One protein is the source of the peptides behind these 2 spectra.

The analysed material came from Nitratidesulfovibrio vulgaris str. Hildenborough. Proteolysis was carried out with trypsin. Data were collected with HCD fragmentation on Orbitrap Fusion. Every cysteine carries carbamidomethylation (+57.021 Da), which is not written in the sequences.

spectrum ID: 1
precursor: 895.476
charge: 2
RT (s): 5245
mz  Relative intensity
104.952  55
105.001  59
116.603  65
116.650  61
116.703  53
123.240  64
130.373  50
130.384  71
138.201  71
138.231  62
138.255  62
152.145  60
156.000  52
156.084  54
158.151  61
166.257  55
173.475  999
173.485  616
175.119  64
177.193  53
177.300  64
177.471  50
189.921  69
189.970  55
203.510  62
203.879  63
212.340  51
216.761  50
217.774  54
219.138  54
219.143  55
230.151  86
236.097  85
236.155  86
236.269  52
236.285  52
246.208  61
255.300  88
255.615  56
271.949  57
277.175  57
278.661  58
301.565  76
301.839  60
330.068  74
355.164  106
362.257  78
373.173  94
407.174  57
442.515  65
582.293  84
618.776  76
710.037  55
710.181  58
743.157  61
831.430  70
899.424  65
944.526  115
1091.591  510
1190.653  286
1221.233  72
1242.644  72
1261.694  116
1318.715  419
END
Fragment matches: y1 at 175.119; b4-H2O at 355.164; b4 at 373.173; b7-H2O at 582.293; y7 at 831.430; y8 at 944.526; y9 at 1091.591; y10 at 1190.653; y11 at 1261.694; y12 at 1318.715
Best match: VGDTVGAVFLQNAETIR (0.99)

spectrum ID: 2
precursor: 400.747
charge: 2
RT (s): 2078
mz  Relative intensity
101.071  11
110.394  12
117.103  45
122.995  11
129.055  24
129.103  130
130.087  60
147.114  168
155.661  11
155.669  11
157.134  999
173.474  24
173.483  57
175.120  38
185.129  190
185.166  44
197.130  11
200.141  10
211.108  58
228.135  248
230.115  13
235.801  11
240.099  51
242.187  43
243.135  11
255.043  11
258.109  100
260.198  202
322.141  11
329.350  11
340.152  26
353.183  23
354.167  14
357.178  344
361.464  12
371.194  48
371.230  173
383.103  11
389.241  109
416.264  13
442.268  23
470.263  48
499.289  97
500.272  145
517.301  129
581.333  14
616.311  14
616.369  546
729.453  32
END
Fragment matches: imm. Q at 101.071; y1-H2O at 129.103; y1-NH3 at 130.087; y1 at 147.114; a2 at 157.134; b2 at 185.129; int VQ-CO at 200.141; int VQ at 228.135; int QE-CO at 230.115; int QE-H2O at 240.099; y2-H2O at 242.187; int EL at 243.135; int QE at 258.109; y2 at 260.198; int QEL-H2O at 353.183; int VQE at 357.178; int QEL at 371.194; y3-H2O at 371.230; y3 at 389.241; int IVQE at 470.263; y4-H2O at 499.289; y4-NH3 at 500.272; y4 at 517.301; y5 at 616.369; y6 at 729.453
Best match: AIVQELK (0.99)

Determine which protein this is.
Predicted 3-dehydroquinate synthase (DVU_0461, Q72EV7).

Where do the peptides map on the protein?
AIVQELK (132-138), VGDTVGAVFLQNAETIR (265-281).

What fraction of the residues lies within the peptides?
24 out of 323 residues (7%).